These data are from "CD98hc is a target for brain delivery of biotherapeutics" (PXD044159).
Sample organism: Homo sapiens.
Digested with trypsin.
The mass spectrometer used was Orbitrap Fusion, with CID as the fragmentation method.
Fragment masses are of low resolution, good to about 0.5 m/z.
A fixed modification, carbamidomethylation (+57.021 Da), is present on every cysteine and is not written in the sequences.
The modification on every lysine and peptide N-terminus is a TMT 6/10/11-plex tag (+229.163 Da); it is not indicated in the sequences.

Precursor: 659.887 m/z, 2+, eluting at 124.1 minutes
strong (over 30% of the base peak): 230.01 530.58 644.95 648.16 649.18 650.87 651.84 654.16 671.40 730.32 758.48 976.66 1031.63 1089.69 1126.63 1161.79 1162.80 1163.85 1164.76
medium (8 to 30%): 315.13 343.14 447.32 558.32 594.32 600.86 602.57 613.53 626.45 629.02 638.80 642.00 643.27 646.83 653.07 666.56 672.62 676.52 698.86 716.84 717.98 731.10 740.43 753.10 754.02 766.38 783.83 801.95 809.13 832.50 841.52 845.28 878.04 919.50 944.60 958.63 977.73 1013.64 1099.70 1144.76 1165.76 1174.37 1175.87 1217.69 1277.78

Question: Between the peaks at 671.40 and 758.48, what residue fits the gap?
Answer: A difference of 87.08 is observed; it matches serine (S), residue mass 87.03.

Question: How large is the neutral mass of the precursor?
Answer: Neutral mass = 2 × (m/z − 1.00728) = 1317.759 Da.

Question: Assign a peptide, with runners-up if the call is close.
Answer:
1. LGSALSWSIR 99%

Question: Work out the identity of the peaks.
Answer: y5 648.16, y7 832.50, y8 919.50, y9 976.66, b1 343.14, b4 558.32, b5 671.40, b6 758.48, b7 944.60, b8 1031.63, b9 1144.76, b6-H2O 740.43, b8-H2O 1013.64, b9-H2O 1126.63, a1 315.13, precursor-H2O^2 650.87, y9 M+1 977.73